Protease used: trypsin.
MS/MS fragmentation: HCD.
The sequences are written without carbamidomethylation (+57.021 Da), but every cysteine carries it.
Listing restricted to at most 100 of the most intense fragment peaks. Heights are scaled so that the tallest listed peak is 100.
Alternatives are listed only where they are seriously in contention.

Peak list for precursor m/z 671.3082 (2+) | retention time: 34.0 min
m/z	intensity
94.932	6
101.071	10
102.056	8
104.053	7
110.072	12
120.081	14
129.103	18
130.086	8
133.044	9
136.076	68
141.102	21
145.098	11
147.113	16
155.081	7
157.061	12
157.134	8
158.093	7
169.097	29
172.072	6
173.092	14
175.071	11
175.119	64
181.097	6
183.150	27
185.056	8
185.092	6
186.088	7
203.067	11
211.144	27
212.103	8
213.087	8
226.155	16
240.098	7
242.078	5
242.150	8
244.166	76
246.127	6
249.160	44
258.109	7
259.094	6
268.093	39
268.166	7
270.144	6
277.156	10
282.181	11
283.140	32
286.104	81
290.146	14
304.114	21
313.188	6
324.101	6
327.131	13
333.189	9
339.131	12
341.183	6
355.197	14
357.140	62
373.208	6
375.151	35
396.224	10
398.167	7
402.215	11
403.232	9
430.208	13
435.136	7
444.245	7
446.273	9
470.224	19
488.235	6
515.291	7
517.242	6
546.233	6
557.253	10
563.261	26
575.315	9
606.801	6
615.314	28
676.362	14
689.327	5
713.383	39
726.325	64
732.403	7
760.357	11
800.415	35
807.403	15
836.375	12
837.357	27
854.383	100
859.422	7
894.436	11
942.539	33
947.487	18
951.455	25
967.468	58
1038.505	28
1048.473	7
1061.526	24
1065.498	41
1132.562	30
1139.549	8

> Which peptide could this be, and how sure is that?
DSTAIQYCIDR
Probability correct: 0.99

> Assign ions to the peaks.
m/z 101.071: imm. Q
m/z 133.044: imm. C(cam)
m/z 136.076: imm. Y
m/z 145.098: internal-TA-CO
m/z 155.081: internal-TA-H2O
m/z 158.093: y1-NH3
m/z 173.092: internal-TA
m/z 175.071: a2
m/z 175.119: y1
m/z 185.056: b2-H2O
m/z 203.067: b2
m/z 242.150: internal-IQ
m/z 286.104: b3-H2O
m/z 290.146: y2
m/z 304.114: b3
m/z 313.188: internal-AIQ
m/z 324.101: internal-YC
m/z 357.140: b4-H2O
m/z 375.151: b4
m/z 403.232: y3
m/z 470.224: b5-H2O
m/z 488.235: b5
m/z 546.233: y4-NH3
m/z 563.261: y4
m/z 726.325: y5
m/z 836.375: y6-H2O
m/z 837.357: y6-NH3
m/z 854.383: y6
m/z 967.468: y7
m/z 1038.505: y8
m/z 1139.549: y9
Looks chimeric with: LPANFSPTAAEPK (2+, m/z 671.85): y1 147.113, b2 211.144, y2 244.166, b3 282.181, y3 373.208, b4 396.224, y4 444.245, y7 713.383, y8 800.415, y9 947.487, y10 1061.526, y11 1132.562